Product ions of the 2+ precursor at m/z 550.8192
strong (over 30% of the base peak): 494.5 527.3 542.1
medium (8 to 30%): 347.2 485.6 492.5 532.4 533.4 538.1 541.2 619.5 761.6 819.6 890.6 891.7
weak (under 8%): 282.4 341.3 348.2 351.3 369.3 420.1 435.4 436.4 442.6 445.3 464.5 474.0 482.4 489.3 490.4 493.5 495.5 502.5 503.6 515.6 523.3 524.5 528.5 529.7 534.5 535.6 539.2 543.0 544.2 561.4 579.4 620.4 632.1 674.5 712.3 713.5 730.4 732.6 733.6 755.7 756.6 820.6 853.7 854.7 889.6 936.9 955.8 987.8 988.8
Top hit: IPASLSGQVTK, secure, 99%
PTMs: none | Formula: C48H85N13O16 | Calculated mass: 1099.6237 Da | Share of listed intensity explained: 55% | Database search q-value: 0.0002 | Precursor neutral mass: 1099.624 Da | Residues whose order the peaks leave open: G7-Q8, T10-K11
Ion assignments: 347.2 -> y3, 532.4 -> y5, 619.5 -> y6, 732.6 -> y7, 819.6 -> y8, 890.6 -> y9, 494.5 -> y10 2+, 282.4 -> b3, 369.3 -> b4, 482.4 -> b5, 853.7 -> b9, 485.6 -> y10-H2O 2+, 351.3 -> b4-H2O, 464.5 -> b5-H2O, 542.1 -> precursor-H2O 2+, 620.4 -> y6 13C, 820.6 -> y8 13C, 854.7 -> b9 13C, 891.7 -> y9 13C

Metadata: In terms of species, the sample is from Selaginella moellendorffii. Recorded for this sample: run type: fraction series; material: green tissue; extract: native protein extract, size exclusion chromatography; fraction: SEC fraction 06. Proteolysis: trypsin. Recorded on Orbitrap Fusion Lumos. Fragment m/z values are accurate only to about 0.5.